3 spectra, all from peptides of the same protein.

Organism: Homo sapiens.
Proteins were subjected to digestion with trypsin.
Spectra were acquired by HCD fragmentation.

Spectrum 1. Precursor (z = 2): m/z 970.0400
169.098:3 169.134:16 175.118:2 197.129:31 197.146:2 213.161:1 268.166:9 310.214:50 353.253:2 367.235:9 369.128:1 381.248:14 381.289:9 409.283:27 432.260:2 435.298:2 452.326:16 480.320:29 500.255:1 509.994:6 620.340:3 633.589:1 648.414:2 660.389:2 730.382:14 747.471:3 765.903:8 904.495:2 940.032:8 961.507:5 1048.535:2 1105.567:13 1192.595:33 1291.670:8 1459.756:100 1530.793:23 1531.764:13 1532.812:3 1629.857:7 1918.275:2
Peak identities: 169.098 (int. AP); 169.134 (a2+); 175.118 (y1+); 197.129 (b2+); 213.161 (int. VL); 268.166 (int. VAP); 310.214 (b3+); 381.289 (a4+); 409.283 (b4+); 432.260 (y4+); 452.326 (a5+); 480.320 (b5+); 620.340 (y6+); 648.414 (b7+); 730.382 (y17++); 747.471 (b8+); 765.903 (y18++); 904.495 (y10+); 961.507 (y11+); 1048.535 (y12+); 1105.567 (y13+); 1192.595 (y14+); 1291.670 (y15+); 1459.756 (y17+); 1530.793 (y18+); 1629.857 (y19+)
Candidate: PVLVAPAVSGSGGGAVSTGLSR
Conf.: 99%

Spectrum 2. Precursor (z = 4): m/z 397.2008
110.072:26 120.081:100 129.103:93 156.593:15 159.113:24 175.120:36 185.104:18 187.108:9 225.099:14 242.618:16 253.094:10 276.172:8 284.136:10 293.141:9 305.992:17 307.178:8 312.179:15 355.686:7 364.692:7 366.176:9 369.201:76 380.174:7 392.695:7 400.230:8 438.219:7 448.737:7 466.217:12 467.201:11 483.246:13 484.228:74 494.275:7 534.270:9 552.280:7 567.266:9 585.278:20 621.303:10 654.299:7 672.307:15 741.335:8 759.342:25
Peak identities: 110.072 (immonium H); 120.081 (immonium F); 156.593 (y2++); 159.113 (int. SV-CO); 175.120 (y1+); 185.104 (y3++); 187.108 (int. SV); 225.099 (int. HS); 242.618 (y4++); 253.094 (int. DH); 276.172 (b2+); 284.136 (y5-H2O++); 293.141 (y5++); 312.179 (y2+); 355.686 (b6-H2O++); 364.692 (b6++); 366.176 (int. LDH); 369.201 (y3+); 380.174 (y7++); 392.695 (precursor-H2O++++); 448.737 (b8-H2O++); 466.217 (y4-H2O+); 467.201 (y4-NH3+); 484.228 (y4+); 494.275 (int. KLDH); 567.266 (y5-H2O+); 585.278 (y5+); 654.299 (y6-H2O+); 672.307 (y6+); 741.335 (y7-H2O+); 759.342 (y7+)
Candidate: FKLDHSVSSTN[+0.9840]GHR
Conf.: 98%

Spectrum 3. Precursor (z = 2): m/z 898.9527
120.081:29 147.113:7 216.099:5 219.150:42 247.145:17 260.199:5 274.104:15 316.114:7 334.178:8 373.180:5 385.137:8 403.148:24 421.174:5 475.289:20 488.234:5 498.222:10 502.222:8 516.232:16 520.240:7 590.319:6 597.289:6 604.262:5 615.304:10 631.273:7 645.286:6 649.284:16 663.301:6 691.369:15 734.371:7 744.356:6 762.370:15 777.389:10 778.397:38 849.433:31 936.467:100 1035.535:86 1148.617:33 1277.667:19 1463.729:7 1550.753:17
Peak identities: 120.081 (immonium F); 147.113 (y1+); 216.099 (int. SQ); 219.150 (a2+); 247.145 (b2+); 260.199 (y2+); 274.104 (int. SGE); 316.114 (int. GEE); 334.178 (b3+); 403.148 (int. SGEE); 475.289 (y4+); 520.240 (b5+); 590.319 (y5+); 631.273 (b6-H2O+); 649.284 (b6+); 691.369 (y6+); 734.371 (a7+); 744.356 (b7-H2O+); 762.370 (b7+); 778.397 (y7+); 849.433 (y8+); 936.467 (y9+); 1035.535 (y10+); 1148.617 (y11+); 1277.667 (y12+); 1463.729 (y14+); 1550.753 (y15+)
Candidate: FVSGEEIVSASTDSQLK
Conf.: 99%

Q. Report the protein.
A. E3 ubiquitin-protein ligase COP1 (COP1, Q8NHY2).

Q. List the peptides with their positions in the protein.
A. PVLVAPAVSGSGGGAVSTGLSR (67-88), FKLDHSVSSTNGHR (205-218), FVSGEEIVSASTDSQLK (607-623).

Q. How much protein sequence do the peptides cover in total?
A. A total of 53 of 731 residues (7%).